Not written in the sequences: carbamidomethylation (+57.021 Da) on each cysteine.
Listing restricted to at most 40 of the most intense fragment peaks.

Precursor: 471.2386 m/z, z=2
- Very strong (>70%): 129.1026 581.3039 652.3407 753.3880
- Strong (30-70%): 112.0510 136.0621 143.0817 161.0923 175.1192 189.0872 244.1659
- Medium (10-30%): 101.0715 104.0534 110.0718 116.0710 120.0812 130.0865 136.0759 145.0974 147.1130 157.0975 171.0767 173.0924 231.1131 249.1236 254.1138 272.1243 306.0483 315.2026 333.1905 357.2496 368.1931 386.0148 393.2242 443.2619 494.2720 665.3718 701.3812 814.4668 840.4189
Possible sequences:
- TSTASTAFR [99%]
Matched intensity: 48% | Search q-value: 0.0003 | Protein match: 2-amino-3-ketobutyrate coenzyme A ligase, mitochondrial (LOC116306389, A0A6P8J2K4) | Position in protein: 23-31 | Cleavage: one end was not made by the enzyme | Order taken from the database: A7-F8
Matched peaks:
immonium F 120.0812
int(TA-CO) 145.0974
a2 161.0923
b2-H2O 171.0767
int(TA) 173.0924
y1 175.1192
b2 189.0872
b3-H2O 272.1243
y7-H2O²⁺ 368.1931
y3 393.2242
y4 494.2720
y5 581.3039
y6 652.3407
y7 753.3880
y8 840.4189

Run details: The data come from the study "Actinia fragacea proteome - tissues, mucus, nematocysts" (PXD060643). The sample was taken from Actinia fragacea. Sample conditions: extract: SDT buffer protein extract, trypsin digest. The proteins were cleaved with trypsin. These are HCD spectra acquired on Q Exactive HF.